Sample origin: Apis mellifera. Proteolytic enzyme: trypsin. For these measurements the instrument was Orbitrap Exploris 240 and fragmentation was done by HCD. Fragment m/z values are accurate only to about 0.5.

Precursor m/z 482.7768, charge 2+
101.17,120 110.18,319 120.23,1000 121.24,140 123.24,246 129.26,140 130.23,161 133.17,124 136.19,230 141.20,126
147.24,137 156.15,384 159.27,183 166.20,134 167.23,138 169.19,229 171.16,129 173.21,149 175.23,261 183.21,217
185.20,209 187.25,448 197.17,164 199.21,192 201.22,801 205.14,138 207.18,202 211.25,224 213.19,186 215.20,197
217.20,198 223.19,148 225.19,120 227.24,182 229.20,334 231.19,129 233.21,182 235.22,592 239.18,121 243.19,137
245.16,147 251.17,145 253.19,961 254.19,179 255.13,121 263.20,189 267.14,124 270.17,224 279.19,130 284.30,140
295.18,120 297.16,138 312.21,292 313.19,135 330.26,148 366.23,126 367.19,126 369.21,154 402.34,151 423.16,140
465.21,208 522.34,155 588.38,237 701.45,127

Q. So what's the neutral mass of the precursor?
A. The m/z less the proton mass (1.00728), all multiplied by 2, is 963.539 Da.

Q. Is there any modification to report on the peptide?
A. Negative.

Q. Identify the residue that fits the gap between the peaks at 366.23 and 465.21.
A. It works out to 98.98, which fits valine (V) (residue mass 99.07).

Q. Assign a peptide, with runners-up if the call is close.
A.
1. DLTIGVLPH - 99%

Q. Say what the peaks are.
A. 156.15 (y1 +H) | 253.19 (y2 +P) | 366.23 (y3 +L) | 465.21 (y4 +V) | 522.34 (y5 +G) | 229.20 (b2 +DL) | 330.26 (b3 +T) | 235.22 (y2-H2O) | 211.25 (b2-H2O) | 312.21 (b3-H2O) | 201.22 (a2) | 110.18 (imm. H)